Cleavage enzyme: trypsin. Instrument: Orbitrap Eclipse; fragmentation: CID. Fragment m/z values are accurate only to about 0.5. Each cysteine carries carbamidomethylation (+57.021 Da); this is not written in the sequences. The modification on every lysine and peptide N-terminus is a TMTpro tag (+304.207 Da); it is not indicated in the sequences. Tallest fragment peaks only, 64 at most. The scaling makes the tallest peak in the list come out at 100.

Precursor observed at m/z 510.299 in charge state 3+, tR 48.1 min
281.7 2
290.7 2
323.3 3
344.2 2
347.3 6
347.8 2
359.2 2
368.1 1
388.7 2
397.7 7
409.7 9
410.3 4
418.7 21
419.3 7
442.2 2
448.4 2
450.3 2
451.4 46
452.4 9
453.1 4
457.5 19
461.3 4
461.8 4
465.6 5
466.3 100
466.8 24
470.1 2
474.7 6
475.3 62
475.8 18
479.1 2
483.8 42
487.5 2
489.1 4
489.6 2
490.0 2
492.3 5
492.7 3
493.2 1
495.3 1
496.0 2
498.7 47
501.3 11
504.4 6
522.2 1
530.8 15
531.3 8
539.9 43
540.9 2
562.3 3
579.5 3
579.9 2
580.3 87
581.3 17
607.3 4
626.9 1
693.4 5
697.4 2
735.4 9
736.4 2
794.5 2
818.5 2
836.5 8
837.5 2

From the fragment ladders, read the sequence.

The 3+ precursor at m/z 510.299 corresponds to a neutral mass of 1527.875 Da.

For the y series, read from the C-terminus and start from water plus a proton (19.018):
y1 451.4: +432.4 = K(+304.21)
y2 580.3: +128.9 = E
y3 693.4: +113.1 = L/I
y4 794.5: +101.1 = T
Last y -> MH+ (whole peptide): 734.4 = an unread stretch

b ions read from the N-terminal end; the starting point is a proton (1.007):
b1 419.3: +418.3 = N with the terminal +304.21
b3 607.3: +188.0 = a gap consistent with G + M, or S + T
b4 735.4: +128.1 = Q
b5 836.5: +101.1 = T
Between the last b ion and the whole peptide (MH+ - H2O): 674.4 = an unread stretch

Partial sequence: N<gap 188.0>QTLEK. L stands for leucine or isoleucine, which have the same mass.

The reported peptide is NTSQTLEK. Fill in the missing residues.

188.0 Da is TS, whose residues add up to 188.080.
Peptide mass: 1527.875 Da (calculated).

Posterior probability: 0.99
Fragment annotation: y1 = 451.4, y2 = 580.3, y3 = 693.4, y3(2+) = 347.3, y4 = 794.5, y4(2+) = 397.7, y5(2+) = 461.8, b1 = 419.3, b3 = 607.3, b4 = 735.4, b5 = 836.5, b5(2+) = 418.7, b6(2+) = 475.3, b7(2+) = 539.9, b5-H2O = 818.5, b5-H2O(2+) = 409.7, b6-H2O(2+) = 466.3, b7-H2O(2+) = 530.8, a2 = 492.3, y1 13C = 452.4, y2 13C = 581.3, b4 13C = 736.4, b5 13C = 837.5